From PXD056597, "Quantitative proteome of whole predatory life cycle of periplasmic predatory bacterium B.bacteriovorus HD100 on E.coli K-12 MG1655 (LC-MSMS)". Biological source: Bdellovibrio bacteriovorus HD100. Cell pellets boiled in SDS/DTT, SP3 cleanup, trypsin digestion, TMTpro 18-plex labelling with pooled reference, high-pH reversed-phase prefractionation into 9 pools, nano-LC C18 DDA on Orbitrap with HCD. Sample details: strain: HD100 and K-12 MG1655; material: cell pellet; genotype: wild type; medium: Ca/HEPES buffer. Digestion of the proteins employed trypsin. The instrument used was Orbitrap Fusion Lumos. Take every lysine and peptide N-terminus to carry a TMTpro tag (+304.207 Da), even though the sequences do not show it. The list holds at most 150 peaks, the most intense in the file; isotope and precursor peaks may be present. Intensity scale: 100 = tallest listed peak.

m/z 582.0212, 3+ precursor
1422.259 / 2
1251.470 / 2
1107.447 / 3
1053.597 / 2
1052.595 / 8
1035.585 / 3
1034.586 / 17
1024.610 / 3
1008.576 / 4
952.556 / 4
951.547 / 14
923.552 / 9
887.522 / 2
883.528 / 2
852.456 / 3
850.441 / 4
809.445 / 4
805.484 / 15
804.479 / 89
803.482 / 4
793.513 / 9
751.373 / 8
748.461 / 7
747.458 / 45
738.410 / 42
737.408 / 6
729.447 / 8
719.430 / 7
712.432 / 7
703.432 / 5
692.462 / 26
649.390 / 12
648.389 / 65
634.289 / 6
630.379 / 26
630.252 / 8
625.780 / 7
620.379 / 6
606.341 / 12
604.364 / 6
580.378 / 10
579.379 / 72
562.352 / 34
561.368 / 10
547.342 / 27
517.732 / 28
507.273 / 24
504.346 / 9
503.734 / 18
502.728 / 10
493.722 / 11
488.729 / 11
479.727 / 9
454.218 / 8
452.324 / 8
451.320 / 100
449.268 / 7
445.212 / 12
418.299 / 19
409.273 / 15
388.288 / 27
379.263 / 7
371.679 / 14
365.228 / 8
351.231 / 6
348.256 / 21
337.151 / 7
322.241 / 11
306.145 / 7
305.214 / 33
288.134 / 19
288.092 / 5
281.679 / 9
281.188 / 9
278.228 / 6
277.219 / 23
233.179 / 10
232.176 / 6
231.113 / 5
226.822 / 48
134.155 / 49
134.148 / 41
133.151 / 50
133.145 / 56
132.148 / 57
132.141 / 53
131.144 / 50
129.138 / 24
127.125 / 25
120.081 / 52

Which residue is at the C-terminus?
The residue is lysine (K).

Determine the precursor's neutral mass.
1743.042 Da, where the mass equals 3 times (m/z − 1.00728).

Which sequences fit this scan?
#1 LETVGFTLQK - 0.99

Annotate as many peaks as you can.
120.081 immonium F; 127.125 tag reporter; 129.138 tag reporter; 131.144 tag reporter; 132.141 tag reporter; 132.148 tag reporter; 133.145 tag reporter; 133.151 tag reporter; 134.148 tag reporter; 134.155 tag reporter; 281.679 y2-NH3(2+); 288.134 internal GFT-H2O; 305.214 intact tag; 306.145 internal GFT; 418.299 b1; 451.320 y1; 452.324 y1+i; 547.342 b2; 561.368 y2-H2O; 562.352 y2-NH3; 579.379 y2; 580.378 y2+i; 630.379 b3-H2O; 648.389 b3; 649.390 b3+i; 692.462 y3; 729.447 b4-H2O; 747.458 b4; 748.461 b4+i; 793.513 y4; 804.479 b5; 805.484 b5+i; 923.552 y5-NH3; 951.547 b6; 952.556 b6+i; 1034.586 b7-H2O; 1035.585 b7-H2O+i; 1052.595 b7; 1053.597 b7+i

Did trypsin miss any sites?
It has none.

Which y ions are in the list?
y1, y2, y3 and y4.

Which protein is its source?
DUF3108 domain-containing protein (Bd2103, Q6MLB1), residues 170 to 179.

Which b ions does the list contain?
b1, b2, b3, b4, b5, b6 and b7.